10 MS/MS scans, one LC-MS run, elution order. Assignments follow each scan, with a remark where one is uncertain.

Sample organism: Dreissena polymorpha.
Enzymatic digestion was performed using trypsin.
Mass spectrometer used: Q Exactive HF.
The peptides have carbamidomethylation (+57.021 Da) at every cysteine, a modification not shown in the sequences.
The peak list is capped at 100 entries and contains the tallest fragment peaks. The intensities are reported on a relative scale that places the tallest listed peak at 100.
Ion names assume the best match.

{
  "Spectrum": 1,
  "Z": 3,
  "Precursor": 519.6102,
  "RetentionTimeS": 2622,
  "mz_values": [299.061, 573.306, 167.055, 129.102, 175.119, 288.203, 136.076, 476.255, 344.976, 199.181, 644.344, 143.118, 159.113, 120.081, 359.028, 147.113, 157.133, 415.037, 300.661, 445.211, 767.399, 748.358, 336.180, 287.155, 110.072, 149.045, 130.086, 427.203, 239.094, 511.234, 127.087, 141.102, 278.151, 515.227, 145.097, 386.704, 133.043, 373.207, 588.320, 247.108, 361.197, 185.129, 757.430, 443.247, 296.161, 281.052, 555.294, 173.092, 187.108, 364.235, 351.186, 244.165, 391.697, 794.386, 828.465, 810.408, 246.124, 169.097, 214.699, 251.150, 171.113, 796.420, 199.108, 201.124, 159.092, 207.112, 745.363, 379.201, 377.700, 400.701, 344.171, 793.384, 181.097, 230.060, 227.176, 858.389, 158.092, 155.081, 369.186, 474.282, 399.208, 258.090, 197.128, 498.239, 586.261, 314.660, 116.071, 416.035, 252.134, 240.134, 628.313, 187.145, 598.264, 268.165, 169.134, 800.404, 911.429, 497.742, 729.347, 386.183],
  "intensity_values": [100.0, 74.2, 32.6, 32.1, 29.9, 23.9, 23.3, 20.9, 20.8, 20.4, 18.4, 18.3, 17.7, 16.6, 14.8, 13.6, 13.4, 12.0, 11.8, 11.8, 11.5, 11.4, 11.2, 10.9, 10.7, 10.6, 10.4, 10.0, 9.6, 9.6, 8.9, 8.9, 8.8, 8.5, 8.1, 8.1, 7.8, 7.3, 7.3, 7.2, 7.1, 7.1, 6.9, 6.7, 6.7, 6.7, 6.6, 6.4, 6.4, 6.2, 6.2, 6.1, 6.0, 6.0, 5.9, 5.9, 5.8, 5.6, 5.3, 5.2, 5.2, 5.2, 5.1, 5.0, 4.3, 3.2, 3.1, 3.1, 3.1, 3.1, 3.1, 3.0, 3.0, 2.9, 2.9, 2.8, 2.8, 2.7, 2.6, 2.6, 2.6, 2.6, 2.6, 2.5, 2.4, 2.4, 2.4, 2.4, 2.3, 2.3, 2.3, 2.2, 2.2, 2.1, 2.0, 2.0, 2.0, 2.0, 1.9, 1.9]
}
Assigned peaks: 129.10 [y_1-H2O+], 130.09 [y_1-NH3+], 147.11 [y_1+], 181.10 [y_3-H2O++], 258.09 [b_2-H2O+], 278.15 [y_2+], 287.16 [y_5++], 296.16 [int PPT], 314.66 [b_5++], 379.20 [y_3+], 386.18 [b_3-H2O+], 391.70 [b_7-H2O++], 400.70 [b_7++], 427.20 [int PPTM], 476.26 [y_4+], 515.23 [b_4+], 555.29 [y_5-H2O+], 573.31 [y_5+], 628.31 [b_5+], 644.34 [y_6+], 757.43 [y_7+], 800.40 [b_7+], 828.47 [y_8+]
Candidates:
1. M(ox)QKE(-h2o)ITALAPPTMK, moderate

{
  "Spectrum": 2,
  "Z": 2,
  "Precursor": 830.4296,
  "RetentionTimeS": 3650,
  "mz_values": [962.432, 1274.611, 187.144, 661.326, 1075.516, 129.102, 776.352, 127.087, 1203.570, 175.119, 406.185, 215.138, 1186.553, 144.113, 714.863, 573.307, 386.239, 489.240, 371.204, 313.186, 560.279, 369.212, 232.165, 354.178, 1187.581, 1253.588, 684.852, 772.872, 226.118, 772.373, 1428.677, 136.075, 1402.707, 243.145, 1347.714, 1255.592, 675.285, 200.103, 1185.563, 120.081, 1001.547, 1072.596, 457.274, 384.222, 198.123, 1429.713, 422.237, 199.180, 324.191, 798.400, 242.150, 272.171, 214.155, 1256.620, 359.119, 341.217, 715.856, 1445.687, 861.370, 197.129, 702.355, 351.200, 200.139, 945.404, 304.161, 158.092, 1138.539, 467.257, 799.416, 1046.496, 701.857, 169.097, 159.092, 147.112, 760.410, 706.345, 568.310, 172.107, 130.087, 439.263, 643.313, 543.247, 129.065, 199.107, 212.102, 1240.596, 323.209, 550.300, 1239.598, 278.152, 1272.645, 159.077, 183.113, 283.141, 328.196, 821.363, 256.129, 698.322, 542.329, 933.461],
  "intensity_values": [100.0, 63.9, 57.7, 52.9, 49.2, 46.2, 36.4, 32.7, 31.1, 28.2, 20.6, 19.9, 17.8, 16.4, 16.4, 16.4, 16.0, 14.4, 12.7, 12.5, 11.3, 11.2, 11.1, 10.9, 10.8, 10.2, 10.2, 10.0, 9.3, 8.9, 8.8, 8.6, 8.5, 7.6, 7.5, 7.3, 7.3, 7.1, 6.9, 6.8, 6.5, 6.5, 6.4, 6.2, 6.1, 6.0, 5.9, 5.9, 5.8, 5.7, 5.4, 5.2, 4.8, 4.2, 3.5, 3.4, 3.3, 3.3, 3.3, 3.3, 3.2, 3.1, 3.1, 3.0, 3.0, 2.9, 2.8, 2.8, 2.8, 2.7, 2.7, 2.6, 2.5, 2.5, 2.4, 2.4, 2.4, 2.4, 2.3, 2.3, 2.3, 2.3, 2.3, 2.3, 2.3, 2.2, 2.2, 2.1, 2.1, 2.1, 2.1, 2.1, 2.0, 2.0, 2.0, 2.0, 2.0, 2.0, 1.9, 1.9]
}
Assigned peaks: 129.07 [int AG], 158.09 [y_1-NH3+], 159.09 [imm W], 172.11 [int AQ-CO], 175.12 [y_1+], 187.14 [a_2+], 197.13 [b_2-H2O+], 200.10 [int AQ], 214.16 [int QI-CO], 215.14 [b_2+], 242.15 [int QI], 243.15 [int K(carb)A], 304.16 [y_2+], 313.19 [int AQI], 369.21 [b_3-NH3+], 371.20 [int K(carb)AQ], 386.24 [b_3+], 439.26 [b_4-H2O+], 457.27 [b_4+], 489.24 [y_4+], 543.25 [y_5-NH3+], 560.28 [y_5+], 568.31 [b_5-NH3+], 643.31 [y_6-H2O+], 661.33 [y_6+], 776.35 [y_7+], 945.40 [y_8-NH3+], 962.43 [y_8+], 1075.52 [y_9+], 1185.56 [y_10-H2O+], 1186.55 [y_10-NH3+], 1203.57 [y_10+], 1274.61 [y_11+], 1428.68 [y_12-NH3+]
Candidates:
1. TIK(carb)AQIWDTAGQER, strong

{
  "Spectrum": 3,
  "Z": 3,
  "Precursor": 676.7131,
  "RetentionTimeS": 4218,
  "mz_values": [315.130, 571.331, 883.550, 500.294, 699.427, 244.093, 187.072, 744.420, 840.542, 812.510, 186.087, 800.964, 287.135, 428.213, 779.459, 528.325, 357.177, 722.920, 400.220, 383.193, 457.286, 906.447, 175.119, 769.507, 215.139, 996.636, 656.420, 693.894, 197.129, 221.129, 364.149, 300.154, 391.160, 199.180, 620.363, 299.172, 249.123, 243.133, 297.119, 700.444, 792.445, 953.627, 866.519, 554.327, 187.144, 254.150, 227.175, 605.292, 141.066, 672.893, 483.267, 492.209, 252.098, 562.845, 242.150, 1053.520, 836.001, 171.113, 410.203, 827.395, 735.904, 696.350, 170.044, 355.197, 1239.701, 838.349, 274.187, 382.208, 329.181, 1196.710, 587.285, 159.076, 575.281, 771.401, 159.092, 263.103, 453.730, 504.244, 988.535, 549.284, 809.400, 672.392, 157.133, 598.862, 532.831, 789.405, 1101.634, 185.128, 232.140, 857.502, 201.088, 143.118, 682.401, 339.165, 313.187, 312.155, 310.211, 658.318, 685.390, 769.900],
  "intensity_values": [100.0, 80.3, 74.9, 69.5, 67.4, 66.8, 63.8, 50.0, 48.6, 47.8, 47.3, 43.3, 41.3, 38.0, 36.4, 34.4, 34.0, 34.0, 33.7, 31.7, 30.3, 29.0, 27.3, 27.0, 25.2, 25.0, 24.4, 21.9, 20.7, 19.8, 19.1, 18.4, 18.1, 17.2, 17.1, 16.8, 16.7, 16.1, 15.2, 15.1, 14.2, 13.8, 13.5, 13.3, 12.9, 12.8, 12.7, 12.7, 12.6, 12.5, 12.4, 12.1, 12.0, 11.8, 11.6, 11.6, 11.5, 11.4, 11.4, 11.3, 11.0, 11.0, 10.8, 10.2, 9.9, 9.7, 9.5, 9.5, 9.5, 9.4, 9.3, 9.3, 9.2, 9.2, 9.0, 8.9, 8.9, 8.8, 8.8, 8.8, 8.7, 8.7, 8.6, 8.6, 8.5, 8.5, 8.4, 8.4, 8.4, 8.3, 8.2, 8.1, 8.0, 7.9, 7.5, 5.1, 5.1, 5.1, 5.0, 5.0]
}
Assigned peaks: 157.13 [int LA-CO], 159.08 [int GE-CO], 175.12 [y_1+], 185.13 [int LA], 186.09 [b_3+], 187.07 [int GE], 187.14 [int LT-CO], 197.13 [int LT-H2O], 199.18 [int IL-CO], 215.14 [int LT], 221.13 [int TF-CO], 227.18 [int IL], 232.14 [y_2+], 242.15 [int QL], 243.13 [int EI], 244.09 [int DQ], 249.12 [int TF], 263.10 [int FD], 287.14 [a_4+], 297.12 [b_4-H2O+], 300.15 [int GEI], 313.19 [int QLA], 315.13 [b_4+], 357.18 [int DQL], 364.15 [int TFD], 391.16 [int FDQ], 400.22 [a_5+], 410.20 [b_5-H2O+], 428.21 [b_5+], 483.27 [y_4-NH3+], 492.21 [int TFDQ], 500.29 [y_4+], 504.24 [int FDQL], 562.85 [y_10++], 571.33 [y_5+], 620.36 [y_11++], 682.40 [y_6-NH3+], 685.39 [y_12-NH3++], 693.89 [y_12++], 699.43 [y_6+], 735.90 [y_13-NH3++], 744.42 [y_13++], 771.40 [b_8-H2O+], 792.45 [y_14-NH3++], 800.96 [y_14++], 812.51 [y_7+], 857.50 [y_15++], 866.52 [y_8-NH3+], 883.55 [y_8+], 996.64 [y_9+]
Candidates:
1. AGGEILTFDQLALKAPK(carb)GR, strong

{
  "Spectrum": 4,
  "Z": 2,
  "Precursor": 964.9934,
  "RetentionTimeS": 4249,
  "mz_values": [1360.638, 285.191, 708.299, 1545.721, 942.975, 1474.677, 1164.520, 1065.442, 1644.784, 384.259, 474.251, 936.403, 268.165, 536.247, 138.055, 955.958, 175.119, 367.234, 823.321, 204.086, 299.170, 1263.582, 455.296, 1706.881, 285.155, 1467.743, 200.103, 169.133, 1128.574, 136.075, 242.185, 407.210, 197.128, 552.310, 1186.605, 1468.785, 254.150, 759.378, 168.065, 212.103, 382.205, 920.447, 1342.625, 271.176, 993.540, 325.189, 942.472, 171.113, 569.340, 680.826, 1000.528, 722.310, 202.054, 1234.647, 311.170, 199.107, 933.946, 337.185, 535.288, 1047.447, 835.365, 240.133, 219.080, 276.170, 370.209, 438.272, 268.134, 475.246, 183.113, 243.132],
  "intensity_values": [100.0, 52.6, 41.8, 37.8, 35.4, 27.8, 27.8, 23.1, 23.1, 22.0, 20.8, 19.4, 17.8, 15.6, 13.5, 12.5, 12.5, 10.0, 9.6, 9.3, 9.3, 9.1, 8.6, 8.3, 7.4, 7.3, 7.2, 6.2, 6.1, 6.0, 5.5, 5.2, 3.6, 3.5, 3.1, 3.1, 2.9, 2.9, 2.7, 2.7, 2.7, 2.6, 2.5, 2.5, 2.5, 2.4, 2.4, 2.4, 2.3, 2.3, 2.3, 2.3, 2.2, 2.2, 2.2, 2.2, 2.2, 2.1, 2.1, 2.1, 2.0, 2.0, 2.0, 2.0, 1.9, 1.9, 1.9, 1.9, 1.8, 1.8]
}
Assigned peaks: 169.13 [int PV-CO], 171.11 [int VA], 175.12 [y_1+], 197.13 [int PV], 212.10 [int NP], 243.13 [int EL], 268.17 [b_2-NH3+], 271.18 [int K(carb)V], 276.17 [y_2+], 285.16 [int VAN], 285.19 [b_2+], 311.17 [int NPV], 367.23 [b_3-NH3+], 382.21 [int VANP], 384.26 [b_3+], 407.21 [y_3+], 438.27 [b_4-NH3+], 455.30 [b_4+], 536.25 [y_4+], 552.31 [b_5-NH3+], 569.34 [b_5+], 680.83 [y_12++], 708.30 [y_6+], 823.32 [y_7+], 936.40 [y_8+], 1047.45 [y_9-H2O+], 1065.44 [y_9+], 1164.52 [y_10+], 1263.58 [y_11+], 1342.63 [y_12-H2O+], 1360.64 [y_12+], 1474.68 [y_13+], 1545.72 [y_14+], 1644.78 [y_15+]
Candidates:
1. IK(carb)VANPVVELDGDEMTR, strong

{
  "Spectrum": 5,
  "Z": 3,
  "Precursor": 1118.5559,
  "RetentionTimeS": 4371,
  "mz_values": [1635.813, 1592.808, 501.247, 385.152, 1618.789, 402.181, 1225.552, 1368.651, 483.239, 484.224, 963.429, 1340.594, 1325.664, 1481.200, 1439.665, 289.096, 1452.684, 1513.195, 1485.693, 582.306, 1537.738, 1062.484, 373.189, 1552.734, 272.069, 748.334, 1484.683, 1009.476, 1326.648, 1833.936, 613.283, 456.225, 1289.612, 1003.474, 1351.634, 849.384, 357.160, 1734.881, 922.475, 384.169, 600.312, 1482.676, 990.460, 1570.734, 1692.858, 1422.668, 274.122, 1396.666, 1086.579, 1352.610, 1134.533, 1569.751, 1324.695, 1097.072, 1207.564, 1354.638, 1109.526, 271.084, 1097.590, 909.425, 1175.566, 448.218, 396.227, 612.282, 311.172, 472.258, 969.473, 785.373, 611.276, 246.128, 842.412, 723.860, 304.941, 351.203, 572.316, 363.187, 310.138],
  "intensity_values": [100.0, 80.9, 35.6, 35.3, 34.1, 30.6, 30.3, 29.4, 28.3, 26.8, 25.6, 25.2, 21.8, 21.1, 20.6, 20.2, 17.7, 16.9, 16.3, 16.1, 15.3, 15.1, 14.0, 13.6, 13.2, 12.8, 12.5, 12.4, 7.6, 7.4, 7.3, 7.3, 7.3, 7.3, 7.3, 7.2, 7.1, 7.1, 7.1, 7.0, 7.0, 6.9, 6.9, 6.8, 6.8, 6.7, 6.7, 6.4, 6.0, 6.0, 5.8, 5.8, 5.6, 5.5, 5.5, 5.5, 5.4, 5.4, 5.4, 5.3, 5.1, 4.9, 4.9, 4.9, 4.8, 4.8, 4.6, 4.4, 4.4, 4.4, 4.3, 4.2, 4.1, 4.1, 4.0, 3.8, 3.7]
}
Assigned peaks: 448.22 [y_4+], 611.28 [y_5+], 612.28 [y_5+ 13C], 613.28 [y_10++], 748.33 [y_6+], 849.38 [y_7+], 922.48 [b_9-NH3+], 963.43 [y_8+], 1062.48 [y_9+], 1207.56 [y_20++], 1225.55 [y_10+], 1340.59 [y_11+], 1439.67 [y_12+], 1452.68 [y_25-CH4SO++], 1481.20 [y_26-CH4SO++], 1484.68 [y_25++], 1513.20 [y_26++], 1537.74 [y_27-CH4SO++], 1552.73 [y_13+], 1569.75 [y_27++]
Candidates:
1. TILGPTENIM(ox)SIQRDDLVDYVNTHYTGDR as its M+1 isotope, strong

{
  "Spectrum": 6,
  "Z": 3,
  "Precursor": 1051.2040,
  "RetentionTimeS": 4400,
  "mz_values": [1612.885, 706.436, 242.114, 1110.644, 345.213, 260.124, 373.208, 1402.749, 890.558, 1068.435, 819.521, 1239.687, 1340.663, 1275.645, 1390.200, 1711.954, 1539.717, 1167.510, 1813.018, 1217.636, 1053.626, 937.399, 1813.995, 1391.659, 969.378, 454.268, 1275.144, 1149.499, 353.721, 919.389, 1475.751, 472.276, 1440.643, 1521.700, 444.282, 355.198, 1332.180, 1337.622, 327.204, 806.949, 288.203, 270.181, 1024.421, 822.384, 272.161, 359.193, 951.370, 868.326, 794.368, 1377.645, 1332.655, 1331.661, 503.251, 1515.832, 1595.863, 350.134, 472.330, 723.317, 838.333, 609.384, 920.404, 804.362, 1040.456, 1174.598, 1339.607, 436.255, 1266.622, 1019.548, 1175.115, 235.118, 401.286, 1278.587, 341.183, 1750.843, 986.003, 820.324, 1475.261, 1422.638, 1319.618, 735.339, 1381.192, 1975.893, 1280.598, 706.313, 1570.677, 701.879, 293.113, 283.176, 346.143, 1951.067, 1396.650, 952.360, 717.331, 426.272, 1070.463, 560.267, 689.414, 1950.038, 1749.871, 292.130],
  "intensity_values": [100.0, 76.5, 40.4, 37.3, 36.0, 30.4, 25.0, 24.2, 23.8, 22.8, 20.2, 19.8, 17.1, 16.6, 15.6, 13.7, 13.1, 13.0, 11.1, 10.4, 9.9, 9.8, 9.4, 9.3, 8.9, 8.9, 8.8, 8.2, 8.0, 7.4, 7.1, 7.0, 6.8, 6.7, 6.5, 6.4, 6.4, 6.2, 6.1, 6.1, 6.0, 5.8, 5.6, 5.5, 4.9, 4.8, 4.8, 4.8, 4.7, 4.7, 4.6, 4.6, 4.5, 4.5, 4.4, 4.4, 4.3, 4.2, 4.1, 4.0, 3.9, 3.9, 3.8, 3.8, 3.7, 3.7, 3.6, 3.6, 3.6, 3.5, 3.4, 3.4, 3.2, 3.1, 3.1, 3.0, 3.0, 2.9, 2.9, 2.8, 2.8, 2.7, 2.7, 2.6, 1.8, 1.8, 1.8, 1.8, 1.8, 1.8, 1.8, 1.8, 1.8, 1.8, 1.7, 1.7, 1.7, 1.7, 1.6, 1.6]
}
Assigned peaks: 235.12 [int PH], 242.11 [b_3-H2O+], 260.12 [b_3+], 270.18 [int GIV], 272.16 [int TGI], 288.20 [y_2+], 292.13 [int GYA], 293.11 [int YE], 345.21 [a_4+], 346.14 [int VMD], 350.13 [int YEG], 353.72 [y_6++], 355.20 [b_4-H2O+], 373.21 [b_4+], 401.29 [y_3+], 444.28 [a_5+], 454.27 [b_5-H2O+], 472.28 [b_5+], 503.25 [int PIYE], 609.38 [y_5+], 689.41 [y_6-NH3+], 701.88 [y_12++], 706.44 [y_6+], 806.95 [y_14++], 819.52 [y_7+], 890.56 [y_8+], 1053.63 [y_9+], 1110.64 [y_10+], 1217.64 [y_23++], 1239.69 [y_11+], 1266.62 [y_24-NH3++], 1275.14 [y_24++], 1275.65 [y_24++ 13C], 1331.66 [y_25-H2O++], 1339.61 [b_14+], 1381.19 [y_26-H2O++], 1390.20 [y_26++], 1402.75 [y_12+], 1422.64 [b_15-H2O+], 1440.64 [b_15+], 1475.26 [y_28++], 1475.75 [y_28++ 13C], 1515.83 [y_13+], 1521.70 [b_16-H2O+], 1539.72 [b_16+], 1595.86 [y_14-NH3+], 1612.89 [y_14+], 1711.95 [y_15+], 1813.02 [y_16+]
Candidates:
1. TTGIVMDSGDGVS(-h2o)HTVPIYEGYALPHAILR, very weak
2. TTGIVMDS(-h2o)GDGVSHTVPIYEGYALPHAILR, very weak
3. TTGIVMDSGD(-h2o)GVSHTVPIYEGYALPHAILR, very weak
Localization is not certain.

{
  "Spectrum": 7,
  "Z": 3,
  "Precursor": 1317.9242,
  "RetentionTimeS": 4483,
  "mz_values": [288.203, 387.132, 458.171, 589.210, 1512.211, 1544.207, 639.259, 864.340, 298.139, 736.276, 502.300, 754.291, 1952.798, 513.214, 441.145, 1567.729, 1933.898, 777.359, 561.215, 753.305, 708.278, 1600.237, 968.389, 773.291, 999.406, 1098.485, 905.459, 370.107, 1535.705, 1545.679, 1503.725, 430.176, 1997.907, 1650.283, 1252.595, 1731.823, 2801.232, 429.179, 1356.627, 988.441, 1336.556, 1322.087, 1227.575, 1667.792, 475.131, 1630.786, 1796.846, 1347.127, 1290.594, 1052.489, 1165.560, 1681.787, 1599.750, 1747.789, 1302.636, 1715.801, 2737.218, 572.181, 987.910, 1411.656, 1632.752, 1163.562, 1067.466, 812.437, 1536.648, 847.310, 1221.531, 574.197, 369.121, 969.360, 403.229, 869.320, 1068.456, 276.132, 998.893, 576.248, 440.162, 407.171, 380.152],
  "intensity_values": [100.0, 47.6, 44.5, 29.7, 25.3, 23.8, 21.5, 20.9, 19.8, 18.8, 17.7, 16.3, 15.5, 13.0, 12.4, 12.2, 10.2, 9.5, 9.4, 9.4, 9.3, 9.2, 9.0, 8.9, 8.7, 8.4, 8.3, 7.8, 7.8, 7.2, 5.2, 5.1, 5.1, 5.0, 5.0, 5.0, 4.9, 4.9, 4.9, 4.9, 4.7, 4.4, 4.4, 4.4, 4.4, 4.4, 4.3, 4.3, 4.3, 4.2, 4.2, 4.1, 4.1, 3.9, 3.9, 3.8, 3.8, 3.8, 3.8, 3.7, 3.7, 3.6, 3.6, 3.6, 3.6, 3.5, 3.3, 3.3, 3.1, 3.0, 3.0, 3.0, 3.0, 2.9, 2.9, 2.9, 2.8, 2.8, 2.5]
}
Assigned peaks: 276.13 [int FQ], 288.20 [y_2+], 298.14 [int PEA], 369.12 [b_3-H2O+], 387.13 [b_3+], 403.23 [y_3+], 429.18 [int PEAM], 430.18 [a_4+], 440.16 [b_4-H2O+], 458.17 [b_4+], 502.30 [y_4+], 561.22 [a_5+], 576.25 [int PEAMF], 589.21 [b_5+], 736.28 [b_6+], 777.36 [y_6+], 847.31 [b_7-NH3+], 864.34 [b_7+], 905.46 [y_7+], 1052.49 [y_8+], 1163.56 [y_20++], 1165.56 [y_9+], 1252.60 [y_10+], 1322.09 [y_23++], 1512.21 [y_27-CH4SO++], 1535.71 [y_27-NH3++], 1544.21 [y_27++], 1599.75 [y_28-NH3++], 1630.79 [y_13+], 1681.79 [y_29++], 1731.82 [y_14+], 1796.85 [y_15-CH4SO+], 1933.90 [y_16-CH4SO+], 1997.91 [y_16+]
Candidates:
1. CPEAMFQPSFLGMESAGIHETTYNSIM(ox)KCDVDIR as its M+1 isotope, very strong

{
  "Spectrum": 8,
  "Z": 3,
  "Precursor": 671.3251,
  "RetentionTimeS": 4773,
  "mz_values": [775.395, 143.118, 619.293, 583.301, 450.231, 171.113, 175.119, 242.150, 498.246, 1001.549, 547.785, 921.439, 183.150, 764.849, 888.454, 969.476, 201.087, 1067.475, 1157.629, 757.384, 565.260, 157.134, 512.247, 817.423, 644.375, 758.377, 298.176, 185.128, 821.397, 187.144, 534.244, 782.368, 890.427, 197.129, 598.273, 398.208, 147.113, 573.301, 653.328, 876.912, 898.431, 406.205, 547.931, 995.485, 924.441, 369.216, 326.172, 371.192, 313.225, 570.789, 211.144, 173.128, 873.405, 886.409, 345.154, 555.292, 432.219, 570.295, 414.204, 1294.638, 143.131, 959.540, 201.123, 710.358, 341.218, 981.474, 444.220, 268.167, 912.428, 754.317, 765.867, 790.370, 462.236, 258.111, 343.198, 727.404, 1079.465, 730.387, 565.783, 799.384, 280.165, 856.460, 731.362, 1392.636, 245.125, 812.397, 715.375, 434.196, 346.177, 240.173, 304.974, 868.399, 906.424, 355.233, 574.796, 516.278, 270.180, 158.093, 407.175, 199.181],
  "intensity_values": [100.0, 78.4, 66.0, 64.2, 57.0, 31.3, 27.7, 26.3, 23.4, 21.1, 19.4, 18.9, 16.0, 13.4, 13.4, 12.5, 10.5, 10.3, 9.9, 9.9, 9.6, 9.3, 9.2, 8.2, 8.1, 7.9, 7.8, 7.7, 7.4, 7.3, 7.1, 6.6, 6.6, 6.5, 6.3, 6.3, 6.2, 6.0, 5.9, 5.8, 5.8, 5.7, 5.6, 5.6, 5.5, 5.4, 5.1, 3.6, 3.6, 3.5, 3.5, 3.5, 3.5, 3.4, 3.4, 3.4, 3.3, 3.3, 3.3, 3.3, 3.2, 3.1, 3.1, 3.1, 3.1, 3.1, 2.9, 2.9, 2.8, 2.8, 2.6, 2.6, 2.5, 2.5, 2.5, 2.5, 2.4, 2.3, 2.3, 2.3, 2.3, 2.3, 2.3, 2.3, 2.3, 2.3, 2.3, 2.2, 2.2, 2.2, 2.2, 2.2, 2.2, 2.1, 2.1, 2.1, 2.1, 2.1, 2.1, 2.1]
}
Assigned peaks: 143.12 [a_2+], 157.13 [int IA-CO], 158.09 [y_1-NH3+], 171.11 [b_2+], 175.12 [y_1+], 183.15 [int PL-CO], 185.13 [int IA], 201.09 [int AE], 211.14 [int PL], 242.15 [b_3+], 245.13 [y_2-NH3+], 268.17 [int PAV], 326.17 [int PLD], 343.20 [a_4+], 346.18 [y_3-NH3+], 371.19 [b_4+], 432.22 [y_4-H2O+], 450.23 [y_4+], 565.26 [y_5+], 598.27 [y_11++], 757.38 [y_7-H2O+], 758.38 [y_7-NH3+], 764.85 [y_14++], 775.40 [y_7+], 812.40 [y_15-H2O++], 821.40 [y_15++], 876.91 [y_16-H2O++], 912.43 [y_17-H2O++], 921.44 [y_17++], 969.48 [y_18-NH3++]
Candidates:
1. GIAELGIYPAVDPLDSTSR plus a calcium ion in place of two protons (+37.947 Da), site not determined, strong

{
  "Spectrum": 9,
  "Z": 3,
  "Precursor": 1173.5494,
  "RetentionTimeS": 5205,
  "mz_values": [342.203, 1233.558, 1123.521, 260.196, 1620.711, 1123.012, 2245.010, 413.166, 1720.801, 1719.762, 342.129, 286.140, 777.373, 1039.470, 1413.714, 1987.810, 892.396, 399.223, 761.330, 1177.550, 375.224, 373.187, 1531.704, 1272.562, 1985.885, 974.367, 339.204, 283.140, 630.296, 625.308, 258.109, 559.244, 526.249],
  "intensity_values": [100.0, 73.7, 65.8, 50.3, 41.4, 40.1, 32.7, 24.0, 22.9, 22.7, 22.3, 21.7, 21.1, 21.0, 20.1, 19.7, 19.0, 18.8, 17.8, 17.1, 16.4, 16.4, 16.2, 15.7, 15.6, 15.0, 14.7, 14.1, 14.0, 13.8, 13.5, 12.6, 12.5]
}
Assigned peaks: 258.11 [int EQ], 260.20 [y_2+], 283.14 [int GPQ], 342.13 [int PED], 342.20 [b_3+], 373.19 [int PQF], 375.22 [y_3+], 399.22 [int DAIV], 413.17 [int PEDA], 526.25 [int PEDAI], 761.33 [int PQFEQM], 777.37 [y_6+], 892.40 [y_7+], 1039.47 [y_8+], 1123.01 [y_19++], 1123.52 [y_19++ 13C], 1233.56 [y_10+], 1531.70 [y_26++], 1620.71 [y_13+], 1719.76 [y_14+], 2245.01 [y_19+]
Candidates:
1. DIILGPQFEQMPEDAIVCNIGHFDCELDIK as its M+2 isotope, weak
2. DIILGPQ(deam)FEQMPEDAIVCNIGHFDCELDIK as its M+1 isotope, very weak
3. DIILGPQFEQ(deam)MPEDAIVCNIGHFDCELDIK as its M+1 isotope, very weak
A deamidated peptide is hard to tell from a heavier isotope of the unmodified one.

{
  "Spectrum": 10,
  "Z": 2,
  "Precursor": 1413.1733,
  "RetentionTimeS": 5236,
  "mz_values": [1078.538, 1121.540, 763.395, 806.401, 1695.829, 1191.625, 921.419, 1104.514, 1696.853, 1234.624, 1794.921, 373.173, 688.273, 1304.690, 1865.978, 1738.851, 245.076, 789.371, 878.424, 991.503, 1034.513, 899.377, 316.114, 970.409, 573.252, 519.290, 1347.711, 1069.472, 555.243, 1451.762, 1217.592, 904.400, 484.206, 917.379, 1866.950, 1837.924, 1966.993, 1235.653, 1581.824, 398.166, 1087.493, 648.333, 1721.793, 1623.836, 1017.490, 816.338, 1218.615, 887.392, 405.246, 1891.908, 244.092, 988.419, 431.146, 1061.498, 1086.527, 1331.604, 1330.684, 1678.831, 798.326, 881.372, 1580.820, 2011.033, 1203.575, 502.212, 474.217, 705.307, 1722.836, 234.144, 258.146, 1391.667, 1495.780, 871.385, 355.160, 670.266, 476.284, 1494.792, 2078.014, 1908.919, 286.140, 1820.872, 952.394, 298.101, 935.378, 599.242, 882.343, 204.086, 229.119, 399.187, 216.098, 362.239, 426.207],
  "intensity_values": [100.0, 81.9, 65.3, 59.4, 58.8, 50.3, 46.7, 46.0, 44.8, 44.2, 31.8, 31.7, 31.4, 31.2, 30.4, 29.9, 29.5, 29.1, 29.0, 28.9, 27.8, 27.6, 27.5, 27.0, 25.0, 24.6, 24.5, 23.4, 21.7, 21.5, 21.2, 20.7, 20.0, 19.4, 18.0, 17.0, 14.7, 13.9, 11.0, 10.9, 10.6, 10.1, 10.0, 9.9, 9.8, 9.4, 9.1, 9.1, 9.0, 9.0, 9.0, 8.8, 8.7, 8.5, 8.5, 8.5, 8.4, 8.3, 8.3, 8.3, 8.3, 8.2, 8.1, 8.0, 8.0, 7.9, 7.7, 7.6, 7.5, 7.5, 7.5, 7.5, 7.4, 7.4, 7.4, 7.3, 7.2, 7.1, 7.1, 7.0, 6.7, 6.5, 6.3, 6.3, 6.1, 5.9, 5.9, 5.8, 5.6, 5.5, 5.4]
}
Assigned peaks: 216.10 [int DQ-CO], 229.12 [int LD], 234.14 [y_2+], 244.09 [int DQ], 245.08 [int DE], 258.15 [b_3+], 286.14 [int GLD], 298.10 [int DEA-H2O], 316.11 [int DEA], 355.16 [b_4-H2O+], 373.17 [b_4+], 405.25 [y_3+], 474.22 [a_5+], 484.21 [b_5-H2O+], 502.21 [b_5+], 519.29 [y_4+], 555.24 [b_6-H2O+], 573.25 [b_6+], 648.33 [y_5+], 670.27 [b_7-H2O+], 688.27 [b_7+], 789.37 [y_7-NH3+], 798.33 [b_8-H2O+], 806.40 [y_7+], 816.34 [b_8+], 899.38 [b_9-H2O+], 904.40 [y_8-NH3+], 917.38 [b_9+], 921.42 [y_8+], 970.41 [b_10-H2O+], 988.42 [b_10+], 1017.49 [y_9-NH3+], 1034.51 [y_9+], 1069.47 [b_11-H2O+], 1087.49 [b_11+], 1104.51 [y_10-NH3+], 1121.54 [y_10+], 1217.59 [y_11-NH3+], 1234.62 [y_11+], 1330.68 [y_12-NH3+], 1331.60 [b_25-NH3++], 1347.71 [y_12+], 1494.79 [y_13+], 1623.84 [y_14+], 1738.85 [y_15+], 1820.87 [y_16-NH3+], 1837.92 [y_16+], 1891.91 [y_17-NH3+]
Candidates:
1. SGLDEADQTAVDEFLLSLDGTENK(carb)SK, strong